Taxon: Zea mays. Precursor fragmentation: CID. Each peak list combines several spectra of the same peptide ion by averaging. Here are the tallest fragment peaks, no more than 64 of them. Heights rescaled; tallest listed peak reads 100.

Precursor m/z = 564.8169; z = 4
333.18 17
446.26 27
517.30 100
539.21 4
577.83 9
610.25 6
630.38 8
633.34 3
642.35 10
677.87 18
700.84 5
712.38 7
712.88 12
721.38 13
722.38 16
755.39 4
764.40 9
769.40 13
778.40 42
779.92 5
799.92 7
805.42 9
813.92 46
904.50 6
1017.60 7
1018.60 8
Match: ILGLHAADLIHEASNAIALGTR
ID confidence: very strong
Alternatives: nothing close
Mods: none
Chemical formula: C99H166N30O30
Bonds covered: 11 of 21
Residues whose order the peaks leave open: I1-L9, G20-R22
Peak labels:
* 333.18 = y3
* 446.26 = y4
* 517.30 = y5
* 577.83 = b11^2
* 630.38 = y6
* 642.35 = b12^2
* 677.87 = b13^2
* 712.38 = b14-H2O^2
* 721.38 = b14^2
* 769.40 = b15-H2O^2
* 778.40 = b15^2
* 813.92 = b16^2
* 904.50 = b9
* 1017.60 = b10
* 1018.60 = b10+i